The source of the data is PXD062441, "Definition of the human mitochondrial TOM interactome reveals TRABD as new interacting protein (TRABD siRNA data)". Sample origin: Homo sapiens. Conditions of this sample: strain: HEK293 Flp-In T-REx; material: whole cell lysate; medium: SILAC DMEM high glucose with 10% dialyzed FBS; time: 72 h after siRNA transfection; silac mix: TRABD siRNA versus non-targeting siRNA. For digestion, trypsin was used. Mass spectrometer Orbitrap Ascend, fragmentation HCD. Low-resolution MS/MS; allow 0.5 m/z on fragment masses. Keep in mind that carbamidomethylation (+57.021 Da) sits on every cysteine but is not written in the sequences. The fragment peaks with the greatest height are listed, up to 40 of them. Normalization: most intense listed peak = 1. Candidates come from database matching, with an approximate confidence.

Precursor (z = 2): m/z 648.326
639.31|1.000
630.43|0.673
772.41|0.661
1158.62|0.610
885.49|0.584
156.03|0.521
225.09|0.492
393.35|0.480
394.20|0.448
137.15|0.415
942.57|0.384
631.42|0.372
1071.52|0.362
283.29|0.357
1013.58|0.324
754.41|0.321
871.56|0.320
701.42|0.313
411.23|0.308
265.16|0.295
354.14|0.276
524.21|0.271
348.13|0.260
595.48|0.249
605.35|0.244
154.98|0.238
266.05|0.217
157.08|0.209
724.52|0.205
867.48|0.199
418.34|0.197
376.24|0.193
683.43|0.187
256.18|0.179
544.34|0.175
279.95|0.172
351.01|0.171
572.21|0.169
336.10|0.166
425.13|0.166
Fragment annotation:
y1-H2O	137.15
y1	154.98
b2	225.09
y2-H2O	265.16
y2	283.29
b3-H2O	336.10
b3	354.14
y3-H2O	393.35
y3	411.23
b4	425.13
y4	524.21
a5	544.34
b5	572.21
y5	595.48
precursor-H2O++	639.31
b6-H2O	683.43
b6	701.42
y6	724.52
b7-H2O	754.41
b7	772.41
b8-H2O	867.48
y7	871.56
b8	885.49
y8	942.57
b9	1013.58
y9	1071.52
y10	1158.62
Candidate sequences: {"HSEAFEALQQK[+8.0142]": "99%"}
Molecular formula: C50[13C]6H86N14[15N]2O19
Theoretical neutral mass: 1294.6397 Da
Matched intensity: 71%
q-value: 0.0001
Species: Homo sapiens
Precursor neutral mass: 1294.637 Da